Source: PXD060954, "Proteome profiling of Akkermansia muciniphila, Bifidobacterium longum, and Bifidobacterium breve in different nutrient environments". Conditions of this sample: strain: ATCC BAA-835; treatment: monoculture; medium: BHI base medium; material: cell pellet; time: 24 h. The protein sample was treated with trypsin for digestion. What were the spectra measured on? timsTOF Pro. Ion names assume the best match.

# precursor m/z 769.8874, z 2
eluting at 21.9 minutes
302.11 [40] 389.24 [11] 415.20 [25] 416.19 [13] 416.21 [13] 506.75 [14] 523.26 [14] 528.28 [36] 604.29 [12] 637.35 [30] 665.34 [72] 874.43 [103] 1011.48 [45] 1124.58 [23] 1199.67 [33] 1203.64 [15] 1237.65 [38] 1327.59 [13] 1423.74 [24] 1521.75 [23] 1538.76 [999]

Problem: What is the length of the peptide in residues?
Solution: Peptide length = 12 residues.

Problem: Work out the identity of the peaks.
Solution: 302.11 is b2 | 389.24 is y3 | 415.20 is b3 | 528.28 is b4 | 637.35 is a5 | 665.34 is b5 | 874.43 is y7 | 1011.48 is y8 | 1124.58 is y9 | 1237.65 is y10 | 1423.74 is y11 | 1538.76 is p

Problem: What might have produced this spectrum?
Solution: DWLLHPLC[+57.0215]DLEK (prob. 0.99)